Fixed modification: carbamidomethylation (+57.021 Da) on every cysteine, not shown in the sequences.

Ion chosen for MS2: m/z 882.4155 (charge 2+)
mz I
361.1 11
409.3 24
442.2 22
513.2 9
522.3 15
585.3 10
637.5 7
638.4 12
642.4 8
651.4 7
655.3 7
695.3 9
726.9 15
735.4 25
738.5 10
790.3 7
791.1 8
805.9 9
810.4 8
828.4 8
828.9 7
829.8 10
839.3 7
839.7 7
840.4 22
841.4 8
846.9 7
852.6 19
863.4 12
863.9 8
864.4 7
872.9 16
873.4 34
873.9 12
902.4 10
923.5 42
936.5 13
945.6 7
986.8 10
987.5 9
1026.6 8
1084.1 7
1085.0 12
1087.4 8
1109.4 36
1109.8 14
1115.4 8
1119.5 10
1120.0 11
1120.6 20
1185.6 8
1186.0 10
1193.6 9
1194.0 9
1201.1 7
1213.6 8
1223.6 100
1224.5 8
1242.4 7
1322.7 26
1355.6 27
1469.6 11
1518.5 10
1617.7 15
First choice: YMFVNGEANSEIYVK
Confidence: 99%
Lower-ranked matches: none in contention
Mods: none | Formula: C80H118N18O25S | Mass error: -4.1 ppm | Taxon: Prymnesium parvum | Order not fixed by the main ion series: Y1-M2, G6-E7
Identified fragments: y11 at 1223.6; y8 at 923.5; y10 at 1109.4; precursor-H2O²⁺ at 873.4; b12 at 1355.6; y12 at 1322.7; y13²⁺ at 735.4; y3 at 409.3; b3 at 442.2; y7 at 852.6; y4 at 522.3; b14 at 1617.7; b5-NH3 at 638.4; y13 at 1469.6; b13 at 1518.5; y6 at 738.5; b6-NH3 at 695.3; a4 at 513.2; b7 at 841.4; b9 at 1026.6; y5 at 651.4; b11 at 1242.4; b5-H2O at 637.5; b5 at 655.3

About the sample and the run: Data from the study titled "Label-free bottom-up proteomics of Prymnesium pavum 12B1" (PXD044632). Sample species: Prymnesium parvum. Experimental condition: strain: 12B1; material: lyophilized cell pellet; extract: tryptic peptides (urea/SDS lysate). Cleavage enzyme: trypsin. Fragment spectra were generated by CID and measured on Orbitrap Fusion. Fragment tolerance: 0.5 m/z.